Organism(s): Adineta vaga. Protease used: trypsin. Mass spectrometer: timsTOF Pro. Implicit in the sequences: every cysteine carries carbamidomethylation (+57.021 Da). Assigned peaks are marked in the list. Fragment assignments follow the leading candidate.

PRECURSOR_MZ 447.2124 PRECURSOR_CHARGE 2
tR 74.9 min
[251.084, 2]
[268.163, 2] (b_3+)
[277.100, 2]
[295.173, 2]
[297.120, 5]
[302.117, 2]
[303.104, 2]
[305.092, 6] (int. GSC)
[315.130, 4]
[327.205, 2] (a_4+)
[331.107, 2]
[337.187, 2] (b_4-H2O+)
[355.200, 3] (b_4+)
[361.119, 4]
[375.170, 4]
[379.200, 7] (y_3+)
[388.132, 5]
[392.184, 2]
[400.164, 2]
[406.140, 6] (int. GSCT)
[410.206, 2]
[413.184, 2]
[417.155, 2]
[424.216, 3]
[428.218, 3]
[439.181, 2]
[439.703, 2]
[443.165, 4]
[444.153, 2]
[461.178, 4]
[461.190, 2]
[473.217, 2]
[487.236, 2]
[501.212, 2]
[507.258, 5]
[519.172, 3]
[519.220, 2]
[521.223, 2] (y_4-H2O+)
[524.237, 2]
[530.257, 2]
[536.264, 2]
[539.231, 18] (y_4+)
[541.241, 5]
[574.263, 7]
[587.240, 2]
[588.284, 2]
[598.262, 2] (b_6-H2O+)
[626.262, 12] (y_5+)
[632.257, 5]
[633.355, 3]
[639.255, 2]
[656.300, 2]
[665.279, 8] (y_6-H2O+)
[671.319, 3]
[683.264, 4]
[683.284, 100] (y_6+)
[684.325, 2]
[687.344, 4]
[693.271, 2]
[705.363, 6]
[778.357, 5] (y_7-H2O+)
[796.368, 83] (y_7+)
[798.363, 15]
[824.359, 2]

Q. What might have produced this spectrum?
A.
  PLGSCTMK (very high)

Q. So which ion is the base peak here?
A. Assignment for m/z 683.284: y_6+, i.e. the last 6 residues (GSCTMK), charge 1+.